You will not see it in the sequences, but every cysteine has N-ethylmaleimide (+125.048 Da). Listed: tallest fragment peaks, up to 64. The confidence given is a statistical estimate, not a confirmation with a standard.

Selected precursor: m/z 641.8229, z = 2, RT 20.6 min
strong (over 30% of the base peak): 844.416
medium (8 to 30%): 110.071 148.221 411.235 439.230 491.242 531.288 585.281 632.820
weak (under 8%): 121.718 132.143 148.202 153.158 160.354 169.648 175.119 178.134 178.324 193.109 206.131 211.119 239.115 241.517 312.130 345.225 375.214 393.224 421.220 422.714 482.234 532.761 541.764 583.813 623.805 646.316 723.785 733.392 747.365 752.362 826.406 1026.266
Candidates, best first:
1) LSTHPTDGEVAR, almost certain
PTMs: none
Molecular formula: C53H87N17O20
Monoisotopic mass: 1281.6313 Da
Backbone bonds with an ion: 9 of 11
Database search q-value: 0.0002
Observed mass: 1281.631 Da
What each peak is:
* 110.071 = immonium H
* 175.119 = y1
* 211.119 = int(TH-CO)
* 239.115 = int(TH)
* 345.225 = y3
* 411.235 = a4
* 421.220 = b4-H2O
* 422.714 = y8^2+
* 439.230 = b4
* 482.234 = y9-H2O^2+
* 491.242 = y9^2+
* 531.288 = y5
* 532.761 = y10-H2O^2+
* 541.764 = y10^2+
* 585.281 = y11^2+
* 632.820 = precursor-H2O^2+
* 646.316 = y6
* 747.365 = y7
* 752.362 = b7
* 826.406 = y8-H2O
* 844.416 = y8

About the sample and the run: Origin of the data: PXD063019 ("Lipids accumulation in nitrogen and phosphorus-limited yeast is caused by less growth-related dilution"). The study's record names Yarrowia lipolytica and Rhodotorula toruloides. Sample details: strain: IFO0880; material: cells; method: label-free data-dependent acquisition, Orbitrap Fusion Lumos. Peptides were generated by digestion with trypsin. Fragmentation: HCD.